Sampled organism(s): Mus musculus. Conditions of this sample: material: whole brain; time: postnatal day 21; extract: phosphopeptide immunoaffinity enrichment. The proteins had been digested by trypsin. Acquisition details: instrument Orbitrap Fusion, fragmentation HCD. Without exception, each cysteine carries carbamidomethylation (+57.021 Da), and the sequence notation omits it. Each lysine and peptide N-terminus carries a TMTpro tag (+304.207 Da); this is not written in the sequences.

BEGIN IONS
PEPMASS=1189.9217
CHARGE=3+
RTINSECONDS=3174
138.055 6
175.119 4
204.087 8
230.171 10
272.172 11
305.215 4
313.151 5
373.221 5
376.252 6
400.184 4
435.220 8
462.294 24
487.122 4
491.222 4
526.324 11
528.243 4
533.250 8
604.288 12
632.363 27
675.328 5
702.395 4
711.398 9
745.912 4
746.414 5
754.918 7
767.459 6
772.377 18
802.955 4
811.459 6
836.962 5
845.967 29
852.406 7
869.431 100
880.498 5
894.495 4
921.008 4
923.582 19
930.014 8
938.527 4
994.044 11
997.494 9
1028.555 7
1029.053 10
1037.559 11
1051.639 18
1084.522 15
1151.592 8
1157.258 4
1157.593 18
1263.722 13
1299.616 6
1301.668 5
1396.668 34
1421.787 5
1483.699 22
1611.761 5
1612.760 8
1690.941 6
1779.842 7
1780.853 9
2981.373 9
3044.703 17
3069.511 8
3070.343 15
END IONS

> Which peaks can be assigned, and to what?
y1 +R = 175.119, y2 +P = 272.172, y3 +T = 373.221, y4 +C = 533.250, y5 +A = 604.288, y6 +A = 675.328, y7 +P = 772.377, y8 +P = 869.431, y8²⁺ = 435.220, y9 +Q = 997.494, y10 +S = 1084.522, y12 +SQ = 1299.616, y13 +P = 1396.668, y14 +S = 1483.699, y15 +Q = 1611.761, y17 +PA = 1779.842, b1 +A = 376.252, b3 +KD = 923.582, b3²⁺ = 462.294, b4 +Q = 1051.639, b4²⁺ = 526.324, b6 +PD = 1263.722, b6²⁺ = 632.363, b8 +GT = 1421.787, b8²⁺ = 711.398, b9²⁺ +S = 754.918, b10²⁺ +L = 811.459, y8-NH3 = 852.406, b8-H2O²⁺ = 702.395, b9-H2O²⁺ = 745.912, b11-H3PO4 = 1690.941, b11-H3PO4²⁺ = 845.967, b12-H3PO4²⁺ = 894.495, b13-H3PO4²⁺ = 930.014, b14-H3PO4²⁺ = 994.044, b15-H3PO4²⁺ = 1037.559, parent-H3PO4³⁺ = 1157.258, int. QSP = 313.151, int. QSPS = 400.184, int. PSQSQ = 528.243, tag ion = 305.215, b9-H2O²⁺ 13C = 746.414, y15 13C = 1612.760, y17 13C = 1780.853

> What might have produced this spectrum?
AKDQPDGTSLS[Phospho]PAQSPSQSQPPAACTPR, probability 98%